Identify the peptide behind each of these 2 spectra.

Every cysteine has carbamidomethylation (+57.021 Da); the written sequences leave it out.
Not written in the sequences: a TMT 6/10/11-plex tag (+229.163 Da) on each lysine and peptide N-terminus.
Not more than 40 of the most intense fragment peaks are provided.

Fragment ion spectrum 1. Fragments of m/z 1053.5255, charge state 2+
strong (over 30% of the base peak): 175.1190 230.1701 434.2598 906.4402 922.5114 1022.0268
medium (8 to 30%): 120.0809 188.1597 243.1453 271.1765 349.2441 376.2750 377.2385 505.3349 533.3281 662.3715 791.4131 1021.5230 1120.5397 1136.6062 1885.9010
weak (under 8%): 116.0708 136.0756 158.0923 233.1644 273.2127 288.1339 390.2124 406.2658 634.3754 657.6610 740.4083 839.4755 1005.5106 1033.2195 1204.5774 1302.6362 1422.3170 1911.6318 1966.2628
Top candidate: FGVEQ[+0.9840]DVDM[+15.9949]VFASFIR
Match probability: 99%
Modifications: deamidation on Q5 and oxidation on M9
Elemental formula: C93[13C]4H145N20[15N]O29S
Error: +1.1 ppm
Intensity explained: 75%
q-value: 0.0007
Species: Mus musculus
Residues the ladder does not order: F11-I15
Fragment annotation: 120.08 imm(F) | 158.09 y1-NH3 | 175.12 y1 | 230.17 intact tag | 271.18 y2-NH3 | 349.24 a1 | 377.24 b1 | 406.27 a2 | 434.26 b2 | 505.33 a3 | 533.33 b3 | 634.38 a4 | 662.37 b4 | 740.41 y6 | 791.41 b5 | 839.48 y7 | 906.44 b6 | 922.51 y8-CH4SO | 1005.51 b7 | 1021.52 p-CH4SO^2 | 1120.54 b8 | 1136.61 y10-CH4SO | 1302.64 b10-CH4SO

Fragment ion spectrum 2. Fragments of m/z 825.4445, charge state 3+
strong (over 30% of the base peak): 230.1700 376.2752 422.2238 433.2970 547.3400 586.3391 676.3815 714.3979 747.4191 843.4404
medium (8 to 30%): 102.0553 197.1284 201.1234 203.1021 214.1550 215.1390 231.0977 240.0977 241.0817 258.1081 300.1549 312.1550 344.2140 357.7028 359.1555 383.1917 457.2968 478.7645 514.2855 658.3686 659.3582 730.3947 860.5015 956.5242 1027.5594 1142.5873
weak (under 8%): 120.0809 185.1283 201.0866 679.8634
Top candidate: NLEQEIADLTEQIAENGK with an M+1 precursor
Match probability: 99%
Modifications: only the fixed ones
Elemental formula: C100[13C]8H179N25[15N]2O38
Intensity explained: 86%
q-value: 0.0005
Species: Mus musculus
Residues the ladder does not order: L9-Q12
Fragment annotation: 102.06 imm(E) | 185.13 int IA | 197.13 int LT-H2O | 201.09 int AE | 203.10 int TE-CO | 215.14 int LT | 230.17 intact tag | 231.10 int TE | 240.10 int EQ-H2O | 258.11 int EQ | 300.15 int IAD | 344.21 b1 | 359.16 int TEQ | 376.28 y1 | 433.30 y2 | 457.30 b2 | 547.34 y3 | 586.34 b3 | 658.37 y4-H2O | 659.36 y4-NH3 | 676.38 y4 | 714.40 b4 | 730.39 y5-NH3 | 747.42 y5 | 843.44 b5 | 860.50 y6 | 956.52 b6 | 1027.56 b7 | 1142.59 b8

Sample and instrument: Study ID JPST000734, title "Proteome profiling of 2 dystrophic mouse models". The sample derives from Mus musculus. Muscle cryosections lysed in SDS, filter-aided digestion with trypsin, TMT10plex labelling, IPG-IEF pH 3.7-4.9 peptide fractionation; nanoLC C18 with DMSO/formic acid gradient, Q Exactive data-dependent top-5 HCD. Sample conditions: strain: C57BL/6 background; material: tibialis anterior muscle; health: mixed: healthy and Duchenne muscular dystrophy models; time: 16 weeks of age; multiplexed genotypes: wild type, mdx, mdx52 (3 mice each); fraction: IEF fraction 11. Proteolysis: trypsin. Fragmentation by HCD; spectra measured on Q Exactive.